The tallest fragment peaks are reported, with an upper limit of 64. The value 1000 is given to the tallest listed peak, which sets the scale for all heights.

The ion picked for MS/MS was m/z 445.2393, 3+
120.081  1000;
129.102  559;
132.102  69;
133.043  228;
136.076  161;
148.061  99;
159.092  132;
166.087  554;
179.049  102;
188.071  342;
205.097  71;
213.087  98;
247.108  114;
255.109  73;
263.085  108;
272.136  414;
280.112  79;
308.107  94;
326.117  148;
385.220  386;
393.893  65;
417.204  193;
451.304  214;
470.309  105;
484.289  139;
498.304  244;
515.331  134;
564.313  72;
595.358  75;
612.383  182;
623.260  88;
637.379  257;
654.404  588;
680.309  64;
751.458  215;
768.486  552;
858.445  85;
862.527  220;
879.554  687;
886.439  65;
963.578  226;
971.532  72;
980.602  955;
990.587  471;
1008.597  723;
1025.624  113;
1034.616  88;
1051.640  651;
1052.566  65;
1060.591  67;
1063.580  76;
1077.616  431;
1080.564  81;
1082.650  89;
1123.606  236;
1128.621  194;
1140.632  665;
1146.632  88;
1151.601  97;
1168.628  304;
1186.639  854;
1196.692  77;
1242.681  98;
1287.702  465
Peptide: RDLIRPKEC[Carbamidomethyl]F
Probability: 0.99
Chemical formula: C58H96N18O16S
Precursor mass error: -0.9 ppm
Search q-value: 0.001
Neutral mass: 1332.696 Da
Residues the ladder does not order: R1-D2
Fragment annotation: y1 at 166.087 | y2 at 326.117 | y5 at 680.309 | b2 at 272.136 | b3 at 385.220 | b4 at 498.304 | b5 at 654.404 | b6 at 751.458 | b7 at 879.554 | b8 at 1008.597 | b9 at 1168.628 | y2-H2O at 308.107 | b2-NH3 at 255.109 | b5-NH3 at 637.379 | b7-NH3 at 862.527 | b8-H2O at 990.587 | b9-NH3 at 1151.601 | a4 at 470.309 | a8 at 980.602 | a9 at 1140.632 | imm F at 120.081 | imm C(cam) at 133.043

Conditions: The sample was sourced from Caenorhabditis elegans. Sample details: strain: syp-4::ha(ie29); gfp::cosa-1(meIs8); genotype: HA-tagged SYP-4, GFP-tagged COSA-1; material: meiotic nuclei from germline; time: young adult (48 hours after L1); medium: peptone-enriched nematode growth medium with E. coli OP50; treatment: bait: anti-HA antibody (SYP-4::HA); extract: anti-HA immunoprecipitation, in-gel digestion. Proteins were digested with chymotrypsin.